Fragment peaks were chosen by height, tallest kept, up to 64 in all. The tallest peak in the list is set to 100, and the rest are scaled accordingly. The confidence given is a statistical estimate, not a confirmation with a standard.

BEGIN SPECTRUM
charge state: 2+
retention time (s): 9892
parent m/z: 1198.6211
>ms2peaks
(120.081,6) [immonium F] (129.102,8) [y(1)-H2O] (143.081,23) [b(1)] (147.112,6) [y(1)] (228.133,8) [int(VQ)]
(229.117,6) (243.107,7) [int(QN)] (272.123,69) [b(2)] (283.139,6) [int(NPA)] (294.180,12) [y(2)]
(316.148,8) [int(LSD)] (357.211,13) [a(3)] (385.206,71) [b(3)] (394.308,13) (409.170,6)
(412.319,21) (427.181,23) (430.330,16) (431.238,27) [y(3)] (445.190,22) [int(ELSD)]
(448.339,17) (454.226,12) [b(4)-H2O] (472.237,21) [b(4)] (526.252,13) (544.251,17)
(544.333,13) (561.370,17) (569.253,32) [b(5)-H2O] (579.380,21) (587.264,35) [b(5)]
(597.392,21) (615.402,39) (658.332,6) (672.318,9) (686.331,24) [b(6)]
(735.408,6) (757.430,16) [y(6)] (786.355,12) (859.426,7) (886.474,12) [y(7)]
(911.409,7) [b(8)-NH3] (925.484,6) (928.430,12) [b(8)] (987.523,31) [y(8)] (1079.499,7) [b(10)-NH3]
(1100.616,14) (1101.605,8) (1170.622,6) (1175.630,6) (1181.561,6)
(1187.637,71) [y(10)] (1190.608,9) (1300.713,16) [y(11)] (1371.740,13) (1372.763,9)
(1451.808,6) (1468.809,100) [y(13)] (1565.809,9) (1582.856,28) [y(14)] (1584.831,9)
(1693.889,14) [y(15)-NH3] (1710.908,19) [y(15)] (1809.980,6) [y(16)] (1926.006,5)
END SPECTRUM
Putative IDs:
1. [+43.0058]-VELSDVQNPAISITENVLHFK	99%
Mods: carbamylation on the N-terminus; Elemental formula: C106H170N28O35; Theoretical neutral mass: 2395.2383 Da; Precursor mass error: -4.5 ppm; Cleavages seen: 16 of 20; Protein match: Very-long-chain (3R)-3-hydroxyacyl-CoA dehydratase 3 (HACD3, Q9P035); Protein's organism: Homo sapiens; Observed mass: 2395.228 Da; Residues whose order the peaks leave open: P9-A10, S12-I13, N16-L18

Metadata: Taxonomy: Homo sapiens. Sample conditions: run type: fraction series; strain: HEK293; material: cells; dose: 1 mg peptide; fraction: 01. The sample was digested using trypsin. Fragmentation | HCD.